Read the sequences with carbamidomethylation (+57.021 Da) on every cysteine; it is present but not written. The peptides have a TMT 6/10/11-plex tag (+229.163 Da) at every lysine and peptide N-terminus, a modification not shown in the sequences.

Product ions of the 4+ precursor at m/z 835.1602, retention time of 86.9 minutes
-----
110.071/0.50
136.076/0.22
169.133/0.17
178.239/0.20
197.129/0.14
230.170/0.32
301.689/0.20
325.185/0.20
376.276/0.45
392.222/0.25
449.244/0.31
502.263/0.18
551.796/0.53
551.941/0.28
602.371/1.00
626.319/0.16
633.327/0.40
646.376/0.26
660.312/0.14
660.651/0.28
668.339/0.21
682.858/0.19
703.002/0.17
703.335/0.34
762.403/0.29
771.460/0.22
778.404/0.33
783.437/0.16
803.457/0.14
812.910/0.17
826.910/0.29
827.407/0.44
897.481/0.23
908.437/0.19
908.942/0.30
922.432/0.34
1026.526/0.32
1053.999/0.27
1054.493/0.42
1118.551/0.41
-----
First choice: VGPYHNPQETYHYYQLPVCCPEK
Assignment confidence: confident, 99%
Next best: none in contention
PTMs: only the fixed ones
Chemical formula: C146[13C]8H223N35[15N]2O42S2
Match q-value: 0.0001
Taxon: Felis catus
Residues the ladder does not order: V1-Y4, P7-E9, T10-H12, P17-V18, P21-E22
Assignments:
- 602.371: y3
- 110.071: imm(H)
- 376.276: y1
- 827.407: b12++ M+1
- 1054.493: b15++ M+1
- 1118.551: y7
- 922.432: y5
- 703.335: b15+++ M+1
- 230.170: intact tag
- 449.244: b6++
- 908.942: b13++ M+1
- 762.403: y4
- 826.910: b12++
- 660.651: b14+++ M+1
- 1053.999: b15++
- 646.376: b4
- 392.222: b5++
- 897.481: b6
- 136.076: imm(Y)
- 301.689: y3++
- 908.437: b13++
- 502.263: YQLP internal
- 169.133: PV-CO internal
- 703.002: b15+++
- 783.437: b5
- 626.319: b9++
- 197.129: PV internal
- 660.312: b14+++

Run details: This one is from Felis catus. Sample details: material: kidney medulla. Enzyme used for proteolysis: trypsin. For these measurements the instrument was Orbitrap Fusion Lumos.